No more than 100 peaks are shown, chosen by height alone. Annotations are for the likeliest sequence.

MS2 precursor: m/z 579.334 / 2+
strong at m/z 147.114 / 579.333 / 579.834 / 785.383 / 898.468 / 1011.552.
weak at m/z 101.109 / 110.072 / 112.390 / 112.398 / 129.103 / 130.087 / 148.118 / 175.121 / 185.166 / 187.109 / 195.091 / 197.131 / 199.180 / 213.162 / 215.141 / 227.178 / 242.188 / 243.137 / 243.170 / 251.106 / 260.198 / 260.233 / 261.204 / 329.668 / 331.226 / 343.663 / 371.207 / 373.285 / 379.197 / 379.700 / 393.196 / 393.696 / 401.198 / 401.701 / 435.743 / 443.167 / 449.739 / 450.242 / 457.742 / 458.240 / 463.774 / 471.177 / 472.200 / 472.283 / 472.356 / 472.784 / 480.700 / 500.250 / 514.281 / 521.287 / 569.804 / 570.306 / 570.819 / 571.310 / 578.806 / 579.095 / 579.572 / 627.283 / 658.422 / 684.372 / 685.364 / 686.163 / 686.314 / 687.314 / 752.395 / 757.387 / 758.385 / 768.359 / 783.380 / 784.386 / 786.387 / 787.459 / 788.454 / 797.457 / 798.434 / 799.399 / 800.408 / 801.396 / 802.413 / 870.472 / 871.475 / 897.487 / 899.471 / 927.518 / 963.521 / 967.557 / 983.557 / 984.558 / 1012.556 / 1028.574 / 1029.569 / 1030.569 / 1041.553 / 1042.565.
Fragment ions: 101.109 is imm. K | 129.103 is y(1)-H2O | 130.087 is y(1)-NH3 | 147.114 is y(1) | 148.118 is y(1) iso1 | 185.166 is internal VI-CO | 187.109 is a(2) | 199.180 is internal IL-CO | 213.162 is internal VI | 227.178 is internal IL | 242.188 is y(2)-H2O | 243.170 is y(2)-NH3 | 260.198 is y(2) | 261.204 is y(2) iso1 | 343.663 is b(6)^2 | 371.207 is b(3) | 373.285 is y(3) | 393.196 is b(7)^2 | 393.696 is b(7)^2 iso1 | 449.739 is b(8)^2 | 450.242 is b(8)^2 iso1 | 463.774 is y(8)-NH3^2 | 472.283 is y(8)^2 | 472.356 is y(4) | 472.784 is y(8)^2 iso1 | 500.250 is b(4) | 521.287 is y(9)-NH3^2 | 570.819 is parent-NH3^2 | 579.333 is parent^2 | 579.834 is parent^2 iso1 | 658.422 is y(6) | 686.314 is b(6) | 687.314 is b(6) iso1 | 757.387 is a(7) | 758.385 is a(7) iso1 | 768.359 is b(7)-NH3 | 785.383 is b(7) | 786.387 is b(7) iso1 | 787.459 is y(7) | 870.472 is a(8) | 871.475 is a(8) iso1 | 898.468 is b(8) | 899.471 is b(8) iso1 | 983.557 is a(9) | 984.558 is a(9) iso1 | 1011.552 is b(9) | 1012.556 is b(9) iso1 | 1041.553 is y(9)-NH3 | 1042.565 is y(9)-NH3 iso1
Suggested sequence: VDREGEVILK 99%
Share of listed intensity explained: 89% | Backbone bonds with an ion: 7 of 9 | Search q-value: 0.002 | Observed mass: 1156.653 Da | Peptide ends: one end was not made by the enzyme | Stretches of unproven order: V1-D2, G5-E6

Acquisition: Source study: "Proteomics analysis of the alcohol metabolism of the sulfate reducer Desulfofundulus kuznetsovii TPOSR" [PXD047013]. The analysed material came from Desulfofundulus sp. TPOSR. Conditions of this sample: strain: TPOSR (DSM 110707); genome: GCF_011393055.1; material: cells; treatment: methanol (20 mM) as electron donor; time: mid-exponential phase. Cleaved with trypsin. Acquired on Orbitrap Exploris 480 with HCD.